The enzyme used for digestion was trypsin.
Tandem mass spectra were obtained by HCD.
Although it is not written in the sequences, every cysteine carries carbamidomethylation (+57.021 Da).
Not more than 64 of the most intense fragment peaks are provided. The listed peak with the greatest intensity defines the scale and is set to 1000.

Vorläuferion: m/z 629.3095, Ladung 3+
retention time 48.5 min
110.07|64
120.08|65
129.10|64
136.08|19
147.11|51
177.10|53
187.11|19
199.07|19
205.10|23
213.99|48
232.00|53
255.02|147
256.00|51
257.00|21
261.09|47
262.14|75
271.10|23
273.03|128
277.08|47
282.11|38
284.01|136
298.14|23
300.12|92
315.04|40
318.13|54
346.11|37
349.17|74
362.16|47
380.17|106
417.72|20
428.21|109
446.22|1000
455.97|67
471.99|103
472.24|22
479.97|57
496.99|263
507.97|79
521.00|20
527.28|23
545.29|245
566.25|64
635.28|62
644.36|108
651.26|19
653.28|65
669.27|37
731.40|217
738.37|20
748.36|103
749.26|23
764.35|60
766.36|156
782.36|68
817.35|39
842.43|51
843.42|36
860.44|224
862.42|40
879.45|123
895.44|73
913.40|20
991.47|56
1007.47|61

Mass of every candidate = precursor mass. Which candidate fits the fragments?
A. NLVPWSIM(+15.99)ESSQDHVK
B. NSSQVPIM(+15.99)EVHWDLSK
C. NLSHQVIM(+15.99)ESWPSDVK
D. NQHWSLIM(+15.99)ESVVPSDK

D; NQHWSLIM(+15.99)ESVVPSDK. Matched b and y ions by option: 1 for A, 1 for B, 2 for C and 14 for D.

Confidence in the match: 99%
Fragment assignments:
110.07: imm H
129.10: y1-H2O
147.11: y1
187.11: internal SV
262.14: y2
277.08: internal M(+15.99)E
282.11: internal PSD-H2O
300.12: internal PSD
349.17: y3
362.16: b3-H2O
380.17: b3
428.21: y4-H2O
446.22: y4
527.28: y5-H2O
545.29: y5
566.25: b4
644.36: y6
653.28: b5
731.40: y7
738.37: a6
748.36: b6-H2O
766.36: b6
842.43: y8-H2O
843.42: y8-NH3
860.44: y8
862.42: b7-NH3
879.45: b7
1007.47: y9